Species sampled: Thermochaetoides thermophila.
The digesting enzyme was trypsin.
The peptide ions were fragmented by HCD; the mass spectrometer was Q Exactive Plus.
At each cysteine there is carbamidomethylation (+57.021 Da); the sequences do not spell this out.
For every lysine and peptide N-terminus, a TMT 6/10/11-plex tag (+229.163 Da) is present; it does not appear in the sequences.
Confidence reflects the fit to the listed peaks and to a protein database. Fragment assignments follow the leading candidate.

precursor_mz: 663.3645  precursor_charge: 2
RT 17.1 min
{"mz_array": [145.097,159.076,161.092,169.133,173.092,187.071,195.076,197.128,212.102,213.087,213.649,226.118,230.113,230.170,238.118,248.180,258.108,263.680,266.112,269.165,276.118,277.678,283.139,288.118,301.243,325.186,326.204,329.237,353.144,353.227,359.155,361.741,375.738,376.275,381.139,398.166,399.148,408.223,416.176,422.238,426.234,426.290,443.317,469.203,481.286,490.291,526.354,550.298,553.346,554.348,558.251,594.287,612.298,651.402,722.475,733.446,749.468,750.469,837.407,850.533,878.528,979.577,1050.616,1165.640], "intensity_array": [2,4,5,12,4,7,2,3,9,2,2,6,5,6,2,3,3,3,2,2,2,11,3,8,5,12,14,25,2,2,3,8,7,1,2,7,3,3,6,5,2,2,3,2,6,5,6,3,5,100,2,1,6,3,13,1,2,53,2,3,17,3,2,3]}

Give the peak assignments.
161.092 y2 +AA
276.118 y3 +D
329.237 b1 +V
426.290 b2 +P
554.348 b3 +Q
651.402 b4 +P
750.469 b5 +V
878.528 b6 +Q
979.577 b7 +T
1050.616 b8 +A
1165.640 b9 +D
258.108 y3-18
558.251 y6-18
733.446 b5-17
301.243 a1
526.354 a3
722.475 a5
850.533 a6
145.097 internal TA-28
159.076 internal AD-28
169.133 internal PV-28
173.092 internal TA
187.071 internal AD
197.128 internal PV
212.102 internal QT-18
226.118 internal PQ
230.113 internal QT
288.118 internal TAD
325.186 internal QPV
359.155 internal TADA
416.176 internal QTAD
422.238 internal PQPV
426.234 internal PVQT
550.298 internal PQPVQ
612.298 internal PVQTAD
230.170 whole tag

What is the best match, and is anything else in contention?
VPQPVQTADAA
Certainty: 99%

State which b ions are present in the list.
b1, b2, b3, b4, b5, b6, b7, b8 and b9.

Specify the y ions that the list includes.
y2 and y3.

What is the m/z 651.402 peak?
The signal at m/z 651.402 is annotated b4: the first 4 residues (VPQP), charge 1+.

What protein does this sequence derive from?
Acyl-CoA desaturase (CTHT_0029500, G0S862, Chaetomium thermophilum), residues 469 to 479.